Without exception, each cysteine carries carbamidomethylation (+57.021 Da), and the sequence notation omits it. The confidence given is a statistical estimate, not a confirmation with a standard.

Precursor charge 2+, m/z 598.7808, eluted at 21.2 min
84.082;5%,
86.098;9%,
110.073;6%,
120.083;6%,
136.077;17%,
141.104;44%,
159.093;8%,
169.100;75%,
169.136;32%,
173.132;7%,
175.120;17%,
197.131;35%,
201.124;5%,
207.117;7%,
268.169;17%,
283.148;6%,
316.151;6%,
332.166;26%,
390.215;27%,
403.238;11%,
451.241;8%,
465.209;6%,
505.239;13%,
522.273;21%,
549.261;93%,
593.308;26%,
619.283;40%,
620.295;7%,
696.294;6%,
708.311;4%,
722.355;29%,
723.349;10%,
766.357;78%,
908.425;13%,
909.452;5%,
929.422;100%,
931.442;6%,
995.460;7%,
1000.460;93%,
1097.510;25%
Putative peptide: GGSSWEAPYSR
Confidence: very high, 99%
Close rivals: none in contention
Chemical formula: C52H73N15O18
Mass error: +17.7 ppm
Source protein: DBIRD complex subunit ZNF326 (ZNF326, Q5BKZ1)
Location: 128-138
Specificity: one end was not made by the enzyme
Order not fixed by the main ion series: G1-S3, P8-S10
Ions assigned: Y immonium = 136.077, W immonium = 159.093, y1 = 175.120, y4-NH3 = 505.239, y4 = 522.273, y5 = 593.308, y6 = 722.355, y7 = 908.425, y8 = 995.460

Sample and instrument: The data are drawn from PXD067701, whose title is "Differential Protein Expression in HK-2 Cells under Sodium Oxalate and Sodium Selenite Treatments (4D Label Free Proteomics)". Sample source (organism): Homo sapiens. Recorded for this sample: strain: HK-2; material: cells; treatment: sodium oxalate. Proteolysis was carried out with trypsin. Fragment spectra were generated by HCD and measured on Q Exactive.